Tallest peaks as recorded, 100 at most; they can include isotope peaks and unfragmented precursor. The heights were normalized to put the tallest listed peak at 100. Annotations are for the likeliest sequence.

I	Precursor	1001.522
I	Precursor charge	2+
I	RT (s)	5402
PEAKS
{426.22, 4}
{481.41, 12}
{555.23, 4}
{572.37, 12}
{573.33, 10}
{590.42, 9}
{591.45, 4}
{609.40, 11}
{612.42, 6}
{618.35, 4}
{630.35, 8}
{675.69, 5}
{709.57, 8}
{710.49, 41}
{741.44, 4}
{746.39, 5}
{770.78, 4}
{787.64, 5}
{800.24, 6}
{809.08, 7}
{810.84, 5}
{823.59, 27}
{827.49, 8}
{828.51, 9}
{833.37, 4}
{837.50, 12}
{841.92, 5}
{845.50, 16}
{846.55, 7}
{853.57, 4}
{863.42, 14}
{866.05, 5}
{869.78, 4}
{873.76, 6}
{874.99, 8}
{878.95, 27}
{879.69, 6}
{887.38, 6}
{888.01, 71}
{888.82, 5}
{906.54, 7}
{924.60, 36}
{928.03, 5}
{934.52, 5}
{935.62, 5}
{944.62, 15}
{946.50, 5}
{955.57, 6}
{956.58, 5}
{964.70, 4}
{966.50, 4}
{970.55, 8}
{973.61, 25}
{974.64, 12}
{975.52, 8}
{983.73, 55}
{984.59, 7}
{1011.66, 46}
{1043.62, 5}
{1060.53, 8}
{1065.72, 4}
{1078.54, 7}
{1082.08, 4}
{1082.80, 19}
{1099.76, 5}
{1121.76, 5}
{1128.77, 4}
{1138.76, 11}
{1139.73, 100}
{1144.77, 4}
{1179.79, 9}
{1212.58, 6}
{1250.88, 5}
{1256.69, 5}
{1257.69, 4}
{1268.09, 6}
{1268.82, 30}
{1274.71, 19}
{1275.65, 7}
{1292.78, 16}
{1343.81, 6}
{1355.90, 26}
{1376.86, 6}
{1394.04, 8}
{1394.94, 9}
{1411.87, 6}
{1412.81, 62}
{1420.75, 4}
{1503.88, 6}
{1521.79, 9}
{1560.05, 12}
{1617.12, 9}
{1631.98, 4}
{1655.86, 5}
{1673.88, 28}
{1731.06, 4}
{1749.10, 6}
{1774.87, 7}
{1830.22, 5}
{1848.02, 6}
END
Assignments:
- 481.41: y4
- 609.40: y5 +Q
- 710.49: y6 +T
- 823.59: y7 +L
- 924.60: y8 +T
- 1011.66: y9 +S
- 1082.80: y10 +A
- 1139.73: y11 +G
- 1268.82: y12 +E
- 1355.90: y13 +S
- 1412.81: y14 +G
- 1560.05: y15 +F
- 809.08: y16 2+ +G
- 1673.88: y17 +G
- 837.50: y17 2+
- 888.01: y18 2+ +T
- 944.62: y19 2+ +L
- 590.42: b6
- 863.42: b9 +GSE
- 1078.54: b12 +GAS
- 1292.78: b14 +TL
- 1521.79: b16 +TQ
- 1848.02: b19 +QVV
- 906.54: y8-H2O
- 1065.72: y10-NH3
- 1121.76: y11-H2O
- 1655.86: y17-H2O
- 828.51: y17-H2O 2+
- 426.22: b5-NH3
- 572.37: b6-H2O
- 630.35: b7-NH3
- 845.50: b9-H2O
- 973.61: b11-H2O
- 1060.53: b12-H2O
- 1274.71: b14-H2O
- 1503.88: b16-H2O
- 1631.98: b17-H2O
- 1731.06: b18-H2O
- 974.64: b11-H2O isotope
Best candidate: NLTGGFGSEGASTLTQQVVK[Label:13C(6)15N(2)] - 0.99
Mods: a heavy SILAC label on K20 | Molecular formula: C79[13C]6H140N22[15N]2O31 | Intensity explained: 64% | Backbone bonds with an ion: 17 of 19 | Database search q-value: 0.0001 | Source protein: Penicillin binding protein 2 (pbpB, A0A0H3KCS5) | Protein positions: 136-155 | Organism: Staphylococcus aureus | Stretches of unproven order: Q17-V19

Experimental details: Organism: Staphylococcus aureus subsp. aureus str. Newman. Protein digestion was performed with trypsin. How were the ions fragmented? By CID. MS2 resolution: low (0.5 m/z tolerance).